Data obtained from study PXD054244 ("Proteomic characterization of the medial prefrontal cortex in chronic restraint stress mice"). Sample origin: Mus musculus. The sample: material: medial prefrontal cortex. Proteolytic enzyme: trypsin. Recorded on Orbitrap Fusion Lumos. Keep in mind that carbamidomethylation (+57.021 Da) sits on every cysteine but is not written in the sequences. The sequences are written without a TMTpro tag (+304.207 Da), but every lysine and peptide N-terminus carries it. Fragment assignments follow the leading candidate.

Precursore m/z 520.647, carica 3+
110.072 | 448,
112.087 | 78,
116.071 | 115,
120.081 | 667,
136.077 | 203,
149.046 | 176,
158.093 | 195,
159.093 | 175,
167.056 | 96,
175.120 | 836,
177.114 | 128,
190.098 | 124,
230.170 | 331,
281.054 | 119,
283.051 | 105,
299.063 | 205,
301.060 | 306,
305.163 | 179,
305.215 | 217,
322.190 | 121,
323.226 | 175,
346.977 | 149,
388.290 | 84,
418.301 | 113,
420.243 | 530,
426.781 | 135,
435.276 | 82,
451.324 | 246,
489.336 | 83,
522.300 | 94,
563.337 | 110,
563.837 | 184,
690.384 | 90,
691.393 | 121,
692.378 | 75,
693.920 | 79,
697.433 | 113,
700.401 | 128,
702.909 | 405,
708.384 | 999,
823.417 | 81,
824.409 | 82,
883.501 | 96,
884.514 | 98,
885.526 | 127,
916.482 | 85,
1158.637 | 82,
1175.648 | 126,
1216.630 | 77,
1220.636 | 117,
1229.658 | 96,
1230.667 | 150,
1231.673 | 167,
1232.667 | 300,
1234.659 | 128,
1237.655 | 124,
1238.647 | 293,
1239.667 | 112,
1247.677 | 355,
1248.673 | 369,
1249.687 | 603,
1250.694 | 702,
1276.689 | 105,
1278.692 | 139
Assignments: Imm-R-NH3 at 112.087, Imm-F at 120.081, y1-NH3 at 158.093, Imm-W at 159.093, y1 at 175.120, y2-NH3 at 305.163, intact tag at 305.215, y2 at 322.190, b2 2+ at 426.781, y3 at 435.276, y4 at 522.300, b4 2+ at 563.337, y5-H2O at 690.384, y5 at 708.384, y6 at 823.417
Leading candidate: KDWSLFR
Confidence: near certain
Calculated monoisotopic mass: 1558.9117 Da
Explained intensity: 30%
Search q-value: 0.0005
Species: Mus musculus
Residues the ladder does not order: none